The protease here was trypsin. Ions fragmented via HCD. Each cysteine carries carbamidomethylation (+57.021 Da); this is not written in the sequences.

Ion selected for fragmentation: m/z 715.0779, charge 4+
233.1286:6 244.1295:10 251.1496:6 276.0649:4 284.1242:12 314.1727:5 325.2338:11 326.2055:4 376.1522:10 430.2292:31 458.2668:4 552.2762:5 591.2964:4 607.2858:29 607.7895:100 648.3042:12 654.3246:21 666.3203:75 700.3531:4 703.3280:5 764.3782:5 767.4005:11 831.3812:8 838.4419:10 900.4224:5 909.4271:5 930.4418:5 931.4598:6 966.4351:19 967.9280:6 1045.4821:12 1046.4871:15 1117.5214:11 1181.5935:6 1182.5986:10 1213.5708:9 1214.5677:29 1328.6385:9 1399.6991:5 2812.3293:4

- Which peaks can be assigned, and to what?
  b2 = 251.1496 | DC internal = 276.0649 | PGE internal = 284.1242 | PYD internal = 376.1522 | y4 = 430.2292 | b5 = 552.2762 | y11^2 = 591.2964 | b6-H2O = 648.3042 | y6 = 654.3246 | b6 = 666.3203 | y13^2 = 700.3531 | y14^2 = 764.3782 | y7 = 767.4005 | y8 = 838.4419 | y17^2 = 966.4351 | y11 = 1181.5935 | y12 = 1328.6385 | y13 = 1399.6991

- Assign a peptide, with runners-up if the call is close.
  {"IHTAENPYDCEQAFSQQAISHPGEK": "very high, 99%"}